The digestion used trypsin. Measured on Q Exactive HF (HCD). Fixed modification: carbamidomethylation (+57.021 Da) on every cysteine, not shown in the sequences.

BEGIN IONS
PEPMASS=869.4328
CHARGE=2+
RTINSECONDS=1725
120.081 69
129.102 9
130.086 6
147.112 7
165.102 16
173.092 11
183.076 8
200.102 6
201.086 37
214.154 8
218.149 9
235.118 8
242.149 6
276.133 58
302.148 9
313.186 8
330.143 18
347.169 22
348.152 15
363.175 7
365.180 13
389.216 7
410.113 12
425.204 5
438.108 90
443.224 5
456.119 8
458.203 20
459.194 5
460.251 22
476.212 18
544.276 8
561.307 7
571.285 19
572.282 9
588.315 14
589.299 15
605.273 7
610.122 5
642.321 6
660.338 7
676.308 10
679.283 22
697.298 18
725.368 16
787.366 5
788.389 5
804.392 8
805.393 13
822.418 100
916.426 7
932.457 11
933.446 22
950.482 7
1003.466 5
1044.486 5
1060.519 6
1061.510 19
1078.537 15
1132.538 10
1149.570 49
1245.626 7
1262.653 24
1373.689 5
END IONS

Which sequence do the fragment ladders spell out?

The precursor ion at m/z 869.4328 carries charge 2+, so its neutral mass is 1736.851 Da.

y series, read from the C-terminus, starting from water plus a proton (19.018):
y1 147.112: +128.094 = K
y2 218.149: +71.037 = A
y4 460.251: +242.102 = tentatively N + Q, order unknown
y5 588.315: +128.064 = Q
y6 725.368: +137.053 = H
y7 822.418: +97.050 = P
y8 950.482: +128.064 = Q
y9 1078.537: +128.055 = Q
y10 1149.570: +71.033 = A
y11 1262.653: +113.083 = L/I
Intact peptide (MH+) less the final y ion: 475.21 = an unresolved gap

b-ion ladder, read starting at the N-terminus, from a single proton (1.007):
b2 201.086: +200.079 = tentatively A + E, order unknown
b3 348.152: +147.066 = F
b4 476.212: +128.060 = Q
b5 589.299: +113.087 = L/I
b6 660.338: +71.039 = A
b7 788.389: +128.051 = Q

Together the steps give {200.079}FQLAQQPHQ{242.102}AK, with each open stretch written as its mass. Leu and Ile weigh the same, so both are written L.

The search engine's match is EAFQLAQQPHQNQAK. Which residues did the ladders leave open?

EA weighs 200.080, for the gap of 200.079.
NQ weighs 242.102, for the gap of 242.102.
Peptide mass: 1736.859 Da (calculated).

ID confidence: secure, 99%
What each peak is:
m/z 120.081: imm(F)
m/z 129.102: y1-H2O
m/z 130.086: y1-NH3
m/z 147.112: y1
m/z 173.092: a2
m/z 183.076: b2-H2O
m/z 200.102: internal AQ
m/z 201.086: b2
m/z 214.154: internal QL-CO
m/z 218.149: y2
m/z 235.118: internal PH
m/z 242.149: internal QL
m/z 276.133: internal FQ
m/z 313.186: internal QLA
m/z 330.143: b3-H2O
m/z 347.169: internal AFQ
m/z 348.152: b3
m/z 363.175: internal QPH
m/z 389.216: internal FQL
m/z 443.224: y4-NH3
m/z 458.203: b4-H2O
m/z 460.251: y4
m/z 476.212: b4
m/z 571.285: b5-H2O
m/z 588.315: y5
m/z 589.299: b5
m/z 605.273: internal PHQNQ
m/z 642.321: b6-H2O
m/z 660.338: b6
m/z 725.368: y6
m/z 787.366: b14-H2O++
m/z 788.389: b7
m/z 805.393: y7-NH3
m/z 822.418: y7
m/z 933.446: y8-NH3
m/z 950.482: y8
m/z 1061.510: y9-NH3
m/z 1078.537: y9
m/z 1132.538: b10-H2O
m/z 1149.570: y10
m/z 1245.626: y11-NH3
m/z 1262.653: y11
m/z 1373.689: y12-NH3